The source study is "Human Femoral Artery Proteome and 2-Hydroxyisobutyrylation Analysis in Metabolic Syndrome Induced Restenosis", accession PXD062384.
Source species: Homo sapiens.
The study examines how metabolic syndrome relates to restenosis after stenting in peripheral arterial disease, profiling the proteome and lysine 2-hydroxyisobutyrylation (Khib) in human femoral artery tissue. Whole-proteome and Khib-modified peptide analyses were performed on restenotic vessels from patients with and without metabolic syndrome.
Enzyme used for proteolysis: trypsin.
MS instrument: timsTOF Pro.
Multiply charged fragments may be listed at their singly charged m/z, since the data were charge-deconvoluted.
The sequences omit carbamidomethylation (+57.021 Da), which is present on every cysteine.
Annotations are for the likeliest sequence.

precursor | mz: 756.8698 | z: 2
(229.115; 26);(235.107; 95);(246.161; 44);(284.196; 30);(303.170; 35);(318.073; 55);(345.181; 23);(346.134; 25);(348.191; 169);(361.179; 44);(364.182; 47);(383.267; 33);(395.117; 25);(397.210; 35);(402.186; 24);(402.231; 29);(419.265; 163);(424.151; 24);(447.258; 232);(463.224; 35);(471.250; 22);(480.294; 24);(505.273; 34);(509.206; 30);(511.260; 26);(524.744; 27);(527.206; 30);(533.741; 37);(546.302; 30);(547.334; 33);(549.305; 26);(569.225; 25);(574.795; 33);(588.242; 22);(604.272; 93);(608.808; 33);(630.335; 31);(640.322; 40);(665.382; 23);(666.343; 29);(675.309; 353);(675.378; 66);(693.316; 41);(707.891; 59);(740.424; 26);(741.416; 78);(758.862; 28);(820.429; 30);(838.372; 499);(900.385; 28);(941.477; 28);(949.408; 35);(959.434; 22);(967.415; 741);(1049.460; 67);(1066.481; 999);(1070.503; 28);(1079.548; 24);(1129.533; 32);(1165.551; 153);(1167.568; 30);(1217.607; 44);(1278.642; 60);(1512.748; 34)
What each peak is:
- 235.107: b2
- 284.196: ALV internal
- 348.191: b3
- 361.179: y3
- 383.267: ALVV internal
- 419.265: a4
- 447.258: b4
- 463.224: VEYA internal
- 524.744: y9-H2O++
- 533.741: y9++
- 604.272: y5
- 666.343: y12-H2O++
- 675.309: y6
- 675.378: b6
- 820.429: b7-H2O
- 838.372: y7
- 949.408: y8-H2O
- 967.415: y8
- 1049.460: y9-NH3
- 1066.481: y9
- 1165.551: y10
- 1278.642: y11
Shortlist:
  YALVVEYANEDAR | very high, 99%
Mods: none
Formula: C67H101N17O23
Calculated mass: 1511.7256 Da
Mass error: -0.4 ppm
Explained intensity: 75%
Bond coverage: 8 of 12
From protein: Laminin subunit alpha-5 (LAMA5, O15230)
Measured neutral mass: 1511.725 Da
Stretches of unproven order: Y1-A2, N9-E10, D11-R13